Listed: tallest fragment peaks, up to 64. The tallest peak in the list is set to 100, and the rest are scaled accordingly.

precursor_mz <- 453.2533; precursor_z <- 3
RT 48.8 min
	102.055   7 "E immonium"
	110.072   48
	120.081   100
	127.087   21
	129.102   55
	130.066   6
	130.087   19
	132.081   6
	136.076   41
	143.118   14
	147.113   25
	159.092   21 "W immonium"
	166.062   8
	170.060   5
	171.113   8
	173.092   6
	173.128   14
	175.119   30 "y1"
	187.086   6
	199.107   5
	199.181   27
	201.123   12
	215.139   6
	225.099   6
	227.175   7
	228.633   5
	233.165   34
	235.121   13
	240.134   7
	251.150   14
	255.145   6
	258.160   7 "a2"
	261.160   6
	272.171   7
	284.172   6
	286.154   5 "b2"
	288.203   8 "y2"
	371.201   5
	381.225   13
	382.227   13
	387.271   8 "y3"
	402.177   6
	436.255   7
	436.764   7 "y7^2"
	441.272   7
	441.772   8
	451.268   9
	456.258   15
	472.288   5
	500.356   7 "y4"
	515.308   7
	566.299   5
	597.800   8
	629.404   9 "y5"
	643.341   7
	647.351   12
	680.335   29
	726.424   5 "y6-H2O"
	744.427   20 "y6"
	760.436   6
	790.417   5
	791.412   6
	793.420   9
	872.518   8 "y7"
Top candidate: VWAEKDEIVIR (very high)
Modified residues: none | Theoretical neutral mass: 1356.7402 Da | Mass error: -1.5 ppm | Bond coverage: 8 of 10 | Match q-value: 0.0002 | Protein's organism: Drosophila melanogaster | Order taken from the database: V1-W2, A3-E4

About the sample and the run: Species: Drosophila melanogaster. Proteolysis was carried out with trypsin. Spectra were recorded on Q Exactive using HCD fragmentation.